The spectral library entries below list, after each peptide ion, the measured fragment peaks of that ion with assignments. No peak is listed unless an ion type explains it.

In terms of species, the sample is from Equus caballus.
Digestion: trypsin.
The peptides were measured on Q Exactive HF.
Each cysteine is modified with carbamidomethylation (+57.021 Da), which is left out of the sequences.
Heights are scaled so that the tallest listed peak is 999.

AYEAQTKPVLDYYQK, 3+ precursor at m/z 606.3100
<pre>
1. 130.087/71 y1-NH3
2. 136.076/999 imm Y
3. 147.113/104 y1
4. 169.134/36 PV-CO internal
5. 183.077/37 EA-H2O internal
6. 197.129/85 PV internal
7. 200.103/94 AQ internal
8. 201.087/22 EA internal
9. 207.113/559 a2
10. 212.140/36 TK-H2O internal
11. 230.114/22 QT internal
12. 230.150/81 TK internal
13. 235.108/127 b2
14. 258.145/71 y2-NH3
15. 265.118/39 YE-CO internal
16. 275.172/28 y2
17. 293.113/24 YE internal
18. 301.151/28 y4++
19. 311.135/42 EAQ-H2O internal
20. 329.144/22 EAQ internal
21. 425.240/77 PVLD internal
22. 438.236/22 y3
23. 588.304/22 PVLDY internal
24. 601.297/84 y4
25. 716.323/78 y5
26. 751.365/21 PVLDYY internal
27. 829.412/26 y6
28. 1025.533/210 y8
</pre>
Chance of being right: 99%

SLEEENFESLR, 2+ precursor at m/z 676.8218
<pre>
1. 173.129/999 a2
2. 175.119/375 y1
3. 183.113/62 b2-H2O
4. 201.124/315 b2
5. 231.097/55 EE-CO internal
6. 241.083/91 EE-H2O internal
7. 244.093/51 EN internal
8. 259.093/54 EE internal
9. 375.235/211 y3
10. 504.278/92 y4
11. 651.347/75 y5
12. 765.390/104 y6
13. 894.429/208 y7
14. 1023.471/220 y8
15. 1152.517/241 y9
</pre>
Chance of being right: 99%

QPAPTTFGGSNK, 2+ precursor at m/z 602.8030
<pre>
1. 130.087/275 y1-NH3
2. 147.113/216 y1
3. 171.114/582 PT-CO internal
4. 181.098/475 PT-H2O internal
5. 199.108/144 PT internal
6. 208.108/999 b2-H2O
7. 209.093/543 b2-NH3
8. 226.120/569 b2
9. 261.157/235 y2
10. 280.130/141 b3-NH3
11. 297.157/168 b3
12. 348.188/172 y3
13. 462.232/662 y5
14. 609.301/606 y6
15. 710.349/438 y7
16. 725.359/117 b7-H2O
17. 811.396/586 y8
18. 839.406/184 b9-H2O
19. 908.445/496 y9
20. 926.436/126 b10-H2O
21. 979.481/190 y10
</pre>
Chance of being right: 99%

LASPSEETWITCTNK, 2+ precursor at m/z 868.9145
<pre>
1. 130.087/94 y1-NH3
2. 147.113/149 y1
3. 157.097/545 SP-CO internal
4. 157.134/526 a2
5. 159.092/78 imm W
6. 167.082/126 SP-H2O internal
7. 185.093/529 SP internal
8. 185.129/704 b2
9. 217.082/173 SE internal
10. 254.114/345 SPS-H2O internal
11. 261.156/343 y2
12. 262.085/134 TC internal
13. 272.125/78 SPS internal
14. 288.135/77 TW internal
15. 296.125/106 PSE-H2O internal
16. 300.171/86 WI internal
17. 314.135/172 PSE internal
18. 362.205/141 y3
19. 443.178/145 PSEE internal
20. 522.234/412 y4
21. 544.222/100 PSEET internal
22. 623.283/999 y5
23. 736.365/371 y6
24. 922.443/366 y7
25. 1023.492/416 y8
26. 1152.531/280 y9
27. 1263.554/74 y10-H2O
28. 1281.577/99 y10
29. 1282.576/113 y10 13C
30. 1368.600/299 y11
31. 1465.657/132 y12
</pre>
Chance of being right: 99%